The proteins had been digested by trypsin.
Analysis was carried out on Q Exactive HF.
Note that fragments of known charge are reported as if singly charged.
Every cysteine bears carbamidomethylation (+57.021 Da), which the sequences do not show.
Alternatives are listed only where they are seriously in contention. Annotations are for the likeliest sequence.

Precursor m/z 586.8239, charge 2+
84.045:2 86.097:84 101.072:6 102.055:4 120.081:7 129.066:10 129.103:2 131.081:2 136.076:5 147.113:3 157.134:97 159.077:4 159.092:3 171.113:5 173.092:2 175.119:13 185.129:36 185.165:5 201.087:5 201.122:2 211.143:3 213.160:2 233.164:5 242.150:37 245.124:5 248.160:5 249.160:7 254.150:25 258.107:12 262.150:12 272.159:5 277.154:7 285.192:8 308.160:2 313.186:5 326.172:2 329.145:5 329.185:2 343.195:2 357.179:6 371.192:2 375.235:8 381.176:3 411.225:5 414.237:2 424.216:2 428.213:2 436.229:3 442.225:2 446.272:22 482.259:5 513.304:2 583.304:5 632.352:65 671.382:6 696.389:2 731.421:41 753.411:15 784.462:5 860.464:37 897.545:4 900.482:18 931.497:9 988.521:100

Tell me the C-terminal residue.
The residue is arginine (R).

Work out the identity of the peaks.
* 175.119 = y1
* 262.150 = y2
* 375.235 = y3
* 446.272 = y4
* 632.352 = y5
* 731.421 = y6
* 860.464 = y7
* 931.497 = y8
* 988.521 = y9
* 185.129 = b2
* 242.150 = b3
* 313.186 = b4
* 442.225 = b5
* 245.124 = y2-17
* 424.216 = b5-18
* 157.134 = a2
* 285.192 = a4
* 414.237 = a5
* 101.072 = int GA-28
* 129.066 = int GA
* 171.113 = int LG
* 173.092 = int AE-28
* 201.087 = int AE
* 201.122 = int IS
* 254.150 = int AIS-18
* 258.107 = int GAE
* 272.159 = int AIS
* 357.179 = int GAEV
* 371.192 = int LGAE
* 84.045 = Imm-E-18
* 86.097 = Imm-L/I
* 102.055 = Imm-E
* 159.092 = Imm-W

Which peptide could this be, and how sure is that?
{"ALGAEVWAISR": "high, 99%"}